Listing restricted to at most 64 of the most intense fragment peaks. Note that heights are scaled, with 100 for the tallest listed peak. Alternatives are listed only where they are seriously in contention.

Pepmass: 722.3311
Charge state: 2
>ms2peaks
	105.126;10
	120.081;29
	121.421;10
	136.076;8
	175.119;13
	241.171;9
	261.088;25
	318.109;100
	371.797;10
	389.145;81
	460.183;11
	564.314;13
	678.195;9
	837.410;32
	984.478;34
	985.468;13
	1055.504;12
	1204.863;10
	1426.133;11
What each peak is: 318.109 b3, 389.145 b4, 984.478 y8, 837.410 y7, 120.081 imm. F, 261.088 b2, 564.314 y4, 175.119 y1, 460.183 b5, 136.076 imm. Y
Best candidate: YN(-17.03)GAAFDSAFIER (0.75); alternatively another sequence or form (0.25)
Neutral mass: 1442.648 Da

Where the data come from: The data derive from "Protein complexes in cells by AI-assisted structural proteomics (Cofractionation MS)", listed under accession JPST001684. In terms of species, the sample is from Bacillus subtilis subsp. subtilis str. 168. Sample conditions: strain: 168. Protein cleavage by trypsin. Mass spectrometer used: Q Exactive.